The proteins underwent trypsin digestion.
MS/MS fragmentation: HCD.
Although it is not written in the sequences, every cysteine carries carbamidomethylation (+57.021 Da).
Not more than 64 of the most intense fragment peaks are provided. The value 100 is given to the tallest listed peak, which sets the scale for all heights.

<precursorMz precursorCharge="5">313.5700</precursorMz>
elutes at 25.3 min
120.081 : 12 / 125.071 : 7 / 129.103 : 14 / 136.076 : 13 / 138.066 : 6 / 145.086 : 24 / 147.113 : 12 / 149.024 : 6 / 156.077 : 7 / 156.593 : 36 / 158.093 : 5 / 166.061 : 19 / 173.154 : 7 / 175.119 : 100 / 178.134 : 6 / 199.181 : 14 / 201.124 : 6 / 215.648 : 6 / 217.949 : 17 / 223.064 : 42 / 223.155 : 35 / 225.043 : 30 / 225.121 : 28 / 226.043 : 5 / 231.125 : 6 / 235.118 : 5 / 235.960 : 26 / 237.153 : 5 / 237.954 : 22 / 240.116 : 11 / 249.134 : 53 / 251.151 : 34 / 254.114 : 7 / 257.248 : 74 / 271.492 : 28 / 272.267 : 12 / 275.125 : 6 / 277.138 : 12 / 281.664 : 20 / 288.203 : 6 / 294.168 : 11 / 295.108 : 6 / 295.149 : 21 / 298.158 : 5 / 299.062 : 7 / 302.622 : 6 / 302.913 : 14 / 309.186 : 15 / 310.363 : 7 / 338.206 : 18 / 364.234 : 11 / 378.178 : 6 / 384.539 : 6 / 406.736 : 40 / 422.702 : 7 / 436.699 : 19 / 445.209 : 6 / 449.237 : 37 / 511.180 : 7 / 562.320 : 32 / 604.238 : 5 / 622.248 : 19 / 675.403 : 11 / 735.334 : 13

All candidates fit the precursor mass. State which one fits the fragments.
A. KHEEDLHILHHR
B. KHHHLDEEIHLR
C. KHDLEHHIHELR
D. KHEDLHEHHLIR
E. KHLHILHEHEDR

A
b and y ions matched to peaks: 12 for A, 2 for B, 2 for C, 5 for D and 1 for E.

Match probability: 90%
Peaks accounted for:
  125.071 b2-NH3^2+
  156.593 y2^2+
  158.093 y1-NH3
  175.119 y1
  223.155 int(LH-CO)
  225.121 y3^2+
  249.134 b2-NH3
  251.151 int(LH)
  254.114 b4-NH3^2+
  271.492 y6^3+
  275.125 int(HH)
  281.664 y4^2+
  294.168 y2-H2O
  295.149 y2-NH3
  309.186 y7^3+
  338.206 y5^2+
  364.234 int(LHI)
  378.178 b3-NH3
  406.736 y6^2+
  436.699 b7-NH3^2+
  445.209 b7^2+
  449.237 y3
  511.180 int(HEED)
  562.320 y4
  622.248 b5-NH3
  675.403 y5
  735.334 b6-NH3